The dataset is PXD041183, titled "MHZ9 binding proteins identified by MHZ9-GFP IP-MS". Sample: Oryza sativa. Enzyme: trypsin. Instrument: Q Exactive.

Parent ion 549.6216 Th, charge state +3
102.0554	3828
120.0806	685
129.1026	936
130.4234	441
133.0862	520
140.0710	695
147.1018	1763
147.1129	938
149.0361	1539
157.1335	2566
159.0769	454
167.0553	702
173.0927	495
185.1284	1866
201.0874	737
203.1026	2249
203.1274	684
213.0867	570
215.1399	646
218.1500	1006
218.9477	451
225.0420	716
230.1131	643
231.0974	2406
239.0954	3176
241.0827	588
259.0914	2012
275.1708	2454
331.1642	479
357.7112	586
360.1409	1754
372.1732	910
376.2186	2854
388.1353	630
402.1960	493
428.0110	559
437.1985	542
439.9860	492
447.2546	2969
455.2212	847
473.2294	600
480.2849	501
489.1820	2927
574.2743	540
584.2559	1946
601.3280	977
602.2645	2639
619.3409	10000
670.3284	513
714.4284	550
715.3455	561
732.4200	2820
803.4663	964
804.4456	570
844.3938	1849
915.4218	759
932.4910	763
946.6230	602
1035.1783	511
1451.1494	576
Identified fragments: 102.0554: imm. E; 129.1026: y1-H2O; 147.1129: y1; 157.1335: int. AI-CO; 159.0769: int. TG; 173.0927: int. AT; 185.1284: int. AI; 201.0874: int. EA; 203.1026: a2; 213.0867: b2-H2O; 218.1500: y2; 230.1131: int. ATG; 231.0974: b2; 241.0827: int. EE-H2O; 259.0914: int. EE; 275.1708: y3; 357.7112: y8-H2O 2+; 360.1409: b3; 372.1732: int. EEL; 376.2186: y4; 388.1353: int. EEE; 447.2546: y5; 489.1820: b4; 574.2743: a5; 584.2559: b5-H2O; 601.3280: y7-H2O; 602.2645: b5; 619.3409: y7; 715.3455: b6; 732.4200: y8; 803.4663: y9; 844.3938: b7; 915.4218: b8; 932.4910: y10
Proposed sequence: TEEELIEAIATATGAK
Estimated probability: 0.99
Molecular formula: C70H119N17O28; Calculated monoisotopic mass: 1645.8410 Da; Precursor error: +1.2 ppm; Share of listed intensity explained: 75%; Bond coverage: 13 of 15; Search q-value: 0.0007; Order not fixed by the main ion series: T1-E2, A10-T11